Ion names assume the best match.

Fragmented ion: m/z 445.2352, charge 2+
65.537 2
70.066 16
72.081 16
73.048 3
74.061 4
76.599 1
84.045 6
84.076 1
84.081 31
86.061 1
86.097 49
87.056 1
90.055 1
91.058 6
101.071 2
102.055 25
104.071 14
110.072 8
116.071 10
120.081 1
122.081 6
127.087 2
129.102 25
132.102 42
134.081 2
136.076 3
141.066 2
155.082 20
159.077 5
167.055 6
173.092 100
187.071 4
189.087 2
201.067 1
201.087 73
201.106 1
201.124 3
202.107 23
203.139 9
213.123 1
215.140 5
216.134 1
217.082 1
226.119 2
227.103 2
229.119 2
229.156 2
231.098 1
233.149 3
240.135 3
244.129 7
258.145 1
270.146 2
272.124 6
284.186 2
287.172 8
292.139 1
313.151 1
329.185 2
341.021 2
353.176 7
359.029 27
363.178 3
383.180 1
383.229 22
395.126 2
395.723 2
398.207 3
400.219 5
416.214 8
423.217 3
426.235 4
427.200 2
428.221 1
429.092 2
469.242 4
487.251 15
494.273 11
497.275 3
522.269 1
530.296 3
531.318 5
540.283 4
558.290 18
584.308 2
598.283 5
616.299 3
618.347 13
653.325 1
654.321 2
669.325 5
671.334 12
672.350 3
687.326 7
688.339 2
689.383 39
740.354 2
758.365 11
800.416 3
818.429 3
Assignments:
- 132.102: y1
- 203.139: y2
- 531.318: y5
- 618.347: y6
- 689.383: y7
- 818.429: y8
- 201.087: b2
- 272.124: b3
- 487.251: b5
- 244.129: b5++
- 616.299: b6
- 687.326: b7
- 758.365: b8
- 672.350: y7-NH3
- 800.416: y8-H2O
- 469.242: b5-H2O
- 598.283: b6-H2O
- 669.325: b7-H2O
- 740.354: b8-H2O
- 173.092: a2
- 141.066: AS-H2O internal
- 159.077: AS internal
- 216.134: SK internal
- 240.135: KE-H2O internal
- 258.145: KE internal
- 287.172: ASK internal
- 329.185: KEA internal
- 400.219: KEAA internal
- 416.214: EASK internal
- 84.045: immonium E-H2O
- 84.081: immonium K-NH3
- 86.097: immonium L/I
- 102.055: immonium E
Best candidate: AEASKEAAL [99%]
Modified residues: none
Molecular formula: C37H64N10O15
Theoretical neutral mass: 888.4553 Da
Matched intensity: 58%
Backbone bonds with an ion: 8 of 8
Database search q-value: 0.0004
Protein: HAUS augmin-like complex subunit 8 (HAUS8, Q9BT25)
Location: 320-328

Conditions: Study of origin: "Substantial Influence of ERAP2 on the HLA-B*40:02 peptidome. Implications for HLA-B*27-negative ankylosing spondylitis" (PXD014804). The sample material stems from Homo sapiens. Recorded for this sample: strain: HMy2.C1R transfected with HLA-B*40:02; material: B lymphoblastoid cells; extract: HLA class I-bound peptides (W6/32 immunoaffinity, acid elution). There was no protease digestion in this experiment. Fragmentation by HCD; spectra measured on Q Exactive.